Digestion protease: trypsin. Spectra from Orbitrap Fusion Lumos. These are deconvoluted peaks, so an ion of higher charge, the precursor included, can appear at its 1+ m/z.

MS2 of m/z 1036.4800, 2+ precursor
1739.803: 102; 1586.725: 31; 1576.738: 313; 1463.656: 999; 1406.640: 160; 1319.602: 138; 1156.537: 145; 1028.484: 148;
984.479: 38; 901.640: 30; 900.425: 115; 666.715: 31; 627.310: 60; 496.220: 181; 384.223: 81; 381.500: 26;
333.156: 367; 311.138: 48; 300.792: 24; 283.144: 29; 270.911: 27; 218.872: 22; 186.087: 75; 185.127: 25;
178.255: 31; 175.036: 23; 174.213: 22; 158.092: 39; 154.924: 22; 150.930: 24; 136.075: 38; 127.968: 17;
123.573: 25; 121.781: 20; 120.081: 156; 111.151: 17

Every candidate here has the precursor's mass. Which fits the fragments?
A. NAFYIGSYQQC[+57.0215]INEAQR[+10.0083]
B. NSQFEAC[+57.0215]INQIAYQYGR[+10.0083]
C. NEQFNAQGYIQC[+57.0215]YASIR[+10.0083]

A: NAFYIGSYQQC[+57.0215]INEAQR[+10.0083].

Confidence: almost certain
Peaks accounted for: F immonium at 120.08; Y immonium at 136.08; a2 at 158.09; y1 at 185.13; b2 at 186.09; internal FY-28 at 283.14; internal FY at 311.14; b3 at 333.16; y3 at 384.22; b4 at 496.22; y5 at 627.31; y7 at 900.43; y8 at 1028.48; y9 at 1156.54; y10 at 1319.60; y11 at 1406.64; y12 at 1463.66; y13 at 1576.74; y14 at 1739.80